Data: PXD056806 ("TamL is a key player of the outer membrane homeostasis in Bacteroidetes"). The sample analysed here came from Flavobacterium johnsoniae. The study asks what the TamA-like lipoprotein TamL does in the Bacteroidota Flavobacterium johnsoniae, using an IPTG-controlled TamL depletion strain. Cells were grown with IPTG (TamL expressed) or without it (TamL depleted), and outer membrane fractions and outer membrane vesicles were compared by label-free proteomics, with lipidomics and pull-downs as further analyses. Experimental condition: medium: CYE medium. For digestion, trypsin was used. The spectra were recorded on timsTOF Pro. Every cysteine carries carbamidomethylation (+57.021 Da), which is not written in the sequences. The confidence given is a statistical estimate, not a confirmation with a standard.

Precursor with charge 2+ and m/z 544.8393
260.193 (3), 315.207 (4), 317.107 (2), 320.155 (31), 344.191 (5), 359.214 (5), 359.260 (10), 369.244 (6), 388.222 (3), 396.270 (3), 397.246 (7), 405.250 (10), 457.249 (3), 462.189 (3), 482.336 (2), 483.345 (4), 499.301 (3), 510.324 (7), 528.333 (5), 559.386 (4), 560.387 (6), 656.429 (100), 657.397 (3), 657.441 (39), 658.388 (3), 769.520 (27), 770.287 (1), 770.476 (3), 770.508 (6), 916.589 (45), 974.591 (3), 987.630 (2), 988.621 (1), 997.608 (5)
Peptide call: TAFLPSLVLK (prob. 0.99)
Molecular formula: C53H89N11O13; Error: -0.1 ppm; Matched intensity: 65%; Bond coverage: 7 of 9; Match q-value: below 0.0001; Protein's organism: Flavobacterium johnsoniae; Order taken from the database: S6-L7, L9-K10
Peaks accounted for:
- 260.193: y2
- 359.260: y3
- 559.386: y5
- 656.429: y6
- 769.520: y7
- 916.589: y8
- 987.630: y9
- 320.155: b3
- 397.246: int PSLV
- 510.324: int PSLVL